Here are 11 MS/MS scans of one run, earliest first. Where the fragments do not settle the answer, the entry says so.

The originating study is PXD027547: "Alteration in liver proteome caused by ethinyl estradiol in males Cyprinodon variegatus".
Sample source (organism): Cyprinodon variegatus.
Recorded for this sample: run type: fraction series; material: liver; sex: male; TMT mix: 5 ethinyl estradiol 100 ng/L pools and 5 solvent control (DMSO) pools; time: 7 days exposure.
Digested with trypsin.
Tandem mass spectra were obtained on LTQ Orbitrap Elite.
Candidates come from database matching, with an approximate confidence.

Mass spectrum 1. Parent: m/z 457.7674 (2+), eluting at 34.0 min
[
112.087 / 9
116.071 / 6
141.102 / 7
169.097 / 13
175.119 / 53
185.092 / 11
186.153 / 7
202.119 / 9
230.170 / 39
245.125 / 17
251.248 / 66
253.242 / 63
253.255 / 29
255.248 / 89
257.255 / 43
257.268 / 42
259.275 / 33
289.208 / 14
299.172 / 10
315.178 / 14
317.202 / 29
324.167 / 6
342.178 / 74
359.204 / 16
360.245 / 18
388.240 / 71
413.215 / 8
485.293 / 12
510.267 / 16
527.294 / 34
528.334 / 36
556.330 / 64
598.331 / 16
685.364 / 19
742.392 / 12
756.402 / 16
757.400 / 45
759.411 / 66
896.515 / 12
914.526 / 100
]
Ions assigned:
112.087 → imm. R-NH3
175.119 → y1
230.170 → whole tag
245.125 → y2-NH3
289.208 → a1
317.202 → b1
342.178 → y3-NH3
359.204 → y3
360.245 → a2
388.240 → b2
413.215 → y4-NH3
485.293 → b3
510.267 → y5-NH3
527.294 → y5
528.334 → a4
556.330 → b4
598.331 → y6
914.526 → parent
Assignment: [TMT6plex]-SAPAPSR
Conf.: medium

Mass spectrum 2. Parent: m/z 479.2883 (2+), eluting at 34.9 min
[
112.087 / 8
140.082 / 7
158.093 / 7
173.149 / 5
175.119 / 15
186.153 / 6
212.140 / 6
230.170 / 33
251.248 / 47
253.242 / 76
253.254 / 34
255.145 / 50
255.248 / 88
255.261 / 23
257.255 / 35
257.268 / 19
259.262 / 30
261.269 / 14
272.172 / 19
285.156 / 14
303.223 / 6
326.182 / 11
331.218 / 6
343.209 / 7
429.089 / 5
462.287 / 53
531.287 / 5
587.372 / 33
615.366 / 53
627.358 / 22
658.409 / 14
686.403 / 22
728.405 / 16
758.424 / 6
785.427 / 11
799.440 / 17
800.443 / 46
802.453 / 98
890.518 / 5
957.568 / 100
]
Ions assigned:
112.087 → imm. R-NH3
158.093 → y1-NH3
175.119 → y1
230.170 → whole tag
255.145 → y2-NH3
272.172 → y2
303.223 → a1
331.218 → b1
627.358 → y7
658.409 → a6
686.403 → b6
957.568 → parent
Assignment: [TMT6plex]-TGGGALPR
Conf.: very low
Close rivals: [TMT6plex]-TGGGLAPR (very low)

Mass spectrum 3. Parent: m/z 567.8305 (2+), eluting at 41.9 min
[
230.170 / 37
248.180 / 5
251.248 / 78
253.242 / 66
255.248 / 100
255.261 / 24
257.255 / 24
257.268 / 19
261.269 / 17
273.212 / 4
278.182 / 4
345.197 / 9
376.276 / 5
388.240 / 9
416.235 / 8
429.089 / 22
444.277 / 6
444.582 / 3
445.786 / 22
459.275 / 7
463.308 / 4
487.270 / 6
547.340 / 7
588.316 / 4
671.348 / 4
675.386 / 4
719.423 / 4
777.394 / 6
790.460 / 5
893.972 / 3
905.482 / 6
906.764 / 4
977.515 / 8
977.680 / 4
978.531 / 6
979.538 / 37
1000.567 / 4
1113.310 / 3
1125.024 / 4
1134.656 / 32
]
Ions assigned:
230.170 → whole tag
345.197 → b1
376.276 → y1
388.240 → a2
416.235 → b2
459.275 → a3
487.270 → b3
547.340 → y3
588.316 → b4
719.423 → y5
790.460 → y6
1134.656 → parent
Assignment: [TMT6plex]-DAATNGK[TMT6plex]
Conf.: low

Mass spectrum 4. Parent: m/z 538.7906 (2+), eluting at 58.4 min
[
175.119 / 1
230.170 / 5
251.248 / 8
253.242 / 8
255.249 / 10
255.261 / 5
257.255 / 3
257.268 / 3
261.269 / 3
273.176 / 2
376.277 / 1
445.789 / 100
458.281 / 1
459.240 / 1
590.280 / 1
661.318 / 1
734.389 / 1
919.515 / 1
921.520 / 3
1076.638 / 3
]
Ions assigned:
175.119 → y1
230.170 → whole tag
459.240 → b2
590.280 → b3
661.318 → b4
Assignment: [TMT6plex]-DNMALQR
Conf.: low

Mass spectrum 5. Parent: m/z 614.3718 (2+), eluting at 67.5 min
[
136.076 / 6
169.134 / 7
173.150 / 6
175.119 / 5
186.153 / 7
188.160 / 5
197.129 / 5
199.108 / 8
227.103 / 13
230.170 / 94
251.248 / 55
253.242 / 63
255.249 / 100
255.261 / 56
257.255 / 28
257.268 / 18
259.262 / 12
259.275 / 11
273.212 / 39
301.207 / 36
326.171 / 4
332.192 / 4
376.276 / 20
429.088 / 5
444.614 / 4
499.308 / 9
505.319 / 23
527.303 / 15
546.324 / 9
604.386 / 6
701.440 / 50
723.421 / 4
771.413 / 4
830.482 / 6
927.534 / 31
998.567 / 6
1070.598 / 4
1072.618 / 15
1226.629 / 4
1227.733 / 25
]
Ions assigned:
230.170 → whole tag
273.212 → a1
301.207 → b1
326.171 → int(EPV)
376.276 → y1
499.308 → a3
505.319 → y2
527.303 → b3
604.386 → y3
701.440 → y4
723.421 → b5
830.482 → y5
927.534 → y6
1227.733 → parent
Assignment: [TMT6plex]-APEPVEK[TMT6plex]
Conf.: fairly high
PTMs: a TMT 6/10/11-plex tag on the N-terminus and a TMT 6/10/11-plex tag on K7; Explained intensity: 44%; Bonds covered: 6 of 6; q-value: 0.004; From protein: Carboxylic ester hydrolase (A0A3Q2DB06); Taxon: Cyprinodon variegatus; Order not shown by the fragments: none

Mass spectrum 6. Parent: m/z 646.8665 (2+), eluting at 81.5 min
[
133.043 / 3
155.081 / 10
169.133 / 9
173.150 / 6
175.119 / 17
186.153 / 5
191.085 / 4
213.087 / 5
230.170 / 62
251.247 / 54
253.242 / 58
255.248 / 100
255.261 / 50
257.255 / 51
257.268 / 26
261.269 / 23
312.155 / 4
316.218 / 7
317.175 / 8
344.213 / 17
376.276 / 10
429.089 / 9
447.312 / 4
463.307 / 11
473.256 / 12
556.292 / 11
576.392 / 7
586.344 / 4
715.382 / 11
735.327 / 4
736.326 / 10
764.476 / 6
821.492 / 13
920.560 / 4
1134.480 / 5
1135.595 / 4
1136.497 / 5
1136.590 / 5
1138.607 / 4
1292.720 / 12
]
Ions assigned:
230.170 → whole tag
316.218 → a1
344.213 → b1
376.276 → y1
447.312 → y2
473.256 → b2
586.344 → b3
715.382 → b4
1292.720 → parent
Assignment: [TMT6plex]-NEIEMAK[TMT6plex]
Conf.: fairly high
PTMs: a TMT 6/10/11-plex tag on the N-terminus and a TMT 6/10/11-plex tag on K7; Explained intensity: 21%; Bonds covered: 6 of 6; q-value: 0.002; From protein: Flotillin (A0A3Q2G6T6); Taxon: Cyprinodon variegatus; Order not shown by the fragments: none

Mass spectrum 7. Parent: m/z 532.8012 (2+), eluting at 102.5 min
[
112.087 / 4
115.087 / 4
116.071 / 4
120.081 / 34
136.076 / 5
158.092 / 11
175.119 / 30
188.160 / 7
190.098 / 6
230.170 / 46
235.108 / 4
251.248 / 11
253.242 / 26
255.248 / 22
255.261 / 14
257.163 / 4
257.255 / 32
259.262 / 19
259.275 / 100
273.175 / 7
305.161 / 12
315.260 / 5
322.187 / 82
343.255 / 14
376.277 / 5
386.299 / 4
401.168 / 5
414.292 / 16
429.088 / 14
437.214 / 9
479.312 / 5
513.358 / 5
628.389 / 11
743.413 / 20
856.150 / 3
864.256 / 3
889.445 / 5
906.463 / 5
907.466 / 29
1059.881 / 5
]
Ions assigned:
112.087 → imm. R-NH3
120.081 → imm. F
158.092 → y1-NH3
175.119 → y1
230.170 → whole tag
305.161 → y2-NH3
315.260 → a1
322.187 → y2
343.255 → b1
401.168 → int(IGDD)
437.214 → y3
513.358 → b3
628.389 → b4
743.413 → b5
Assignment: [TMT6plex]-LIGDDFR
Conf.: medium

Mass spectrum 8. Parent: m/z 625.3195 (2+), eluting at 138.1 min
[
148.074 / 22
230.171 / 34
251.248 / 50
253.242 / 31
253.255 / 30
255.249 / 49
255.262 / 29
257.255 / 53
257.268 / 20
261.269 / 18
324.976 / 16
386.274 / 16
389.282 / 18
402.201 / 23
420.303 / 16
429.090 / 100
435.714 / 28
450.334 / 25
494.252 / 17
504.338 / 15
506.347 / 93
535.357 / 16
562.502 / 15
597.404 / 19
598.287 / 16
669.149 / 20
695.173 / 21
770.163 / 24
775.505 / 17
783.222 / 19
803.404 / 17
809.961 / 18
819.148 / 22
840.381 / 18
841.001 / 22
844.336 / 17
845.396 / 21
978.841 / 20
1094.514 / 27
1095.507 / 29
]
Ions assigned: none
Assignment: no confident match

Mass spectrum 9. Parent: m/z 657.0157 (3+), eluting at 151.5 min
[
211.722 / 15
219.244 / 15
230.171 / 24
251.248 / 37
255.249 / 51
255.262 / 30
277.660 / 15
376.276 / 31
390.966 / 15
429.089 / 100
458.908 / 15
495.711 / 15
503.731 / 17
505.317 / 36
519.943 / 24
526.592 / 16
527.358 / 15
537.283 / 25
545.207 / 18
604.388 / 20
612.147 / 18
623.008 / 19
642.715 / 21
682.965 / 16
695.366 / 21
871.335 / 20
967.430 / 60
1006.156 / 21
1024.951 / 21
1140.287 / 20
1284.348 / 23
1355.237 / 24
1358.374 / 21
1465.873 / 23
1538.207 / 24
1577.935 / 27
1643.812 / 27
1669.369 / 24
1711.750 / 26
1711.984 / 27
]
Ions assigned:
230.171 → whole tag
376.276 → y1
505.317 → y2
537.283 → b3
604.388 → y3
967.430 → b6
Assignment: [TMT6plex]-SYGWEDVGELVEK[TMT6plex]
Conf.: medium

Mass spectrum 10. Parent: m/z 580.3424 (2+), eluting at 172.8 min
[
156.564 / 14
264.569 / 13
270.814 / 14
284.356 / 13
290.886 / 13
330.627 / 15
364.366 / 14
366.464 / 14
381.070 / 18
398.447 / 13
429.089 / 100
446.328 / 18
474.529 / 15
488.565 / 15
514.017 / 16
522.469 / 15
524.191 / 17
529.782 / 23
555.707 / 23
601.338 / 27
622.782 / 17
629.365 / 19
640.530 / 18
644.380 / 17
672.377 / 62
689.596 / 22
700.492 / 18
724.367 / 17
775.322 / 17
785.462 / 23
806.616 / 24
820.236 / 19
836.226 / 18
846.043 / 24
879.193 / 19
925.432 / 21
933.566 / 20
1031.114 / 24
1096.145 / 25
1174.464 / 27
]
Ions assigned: none
Assignment: unidentified

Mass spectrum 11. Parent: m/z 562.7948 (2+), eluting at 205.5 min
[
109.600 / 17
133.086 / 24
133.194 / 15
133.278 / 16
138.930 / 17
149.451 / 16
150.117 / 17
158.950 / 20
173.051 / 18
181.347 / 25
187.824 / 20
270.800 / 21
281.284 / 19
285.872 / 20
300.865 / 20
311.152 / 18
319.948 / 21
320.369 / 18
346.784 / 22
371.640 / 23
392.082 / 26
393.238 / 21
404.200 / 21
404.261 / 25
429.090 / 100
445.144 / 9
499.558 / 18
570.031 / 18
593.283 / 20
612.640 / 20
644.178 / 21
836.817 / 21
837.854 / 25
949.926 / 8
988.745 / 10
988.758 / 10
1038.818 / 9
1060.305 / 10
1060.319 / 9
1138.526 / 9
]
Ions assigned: none
Assignment: unknown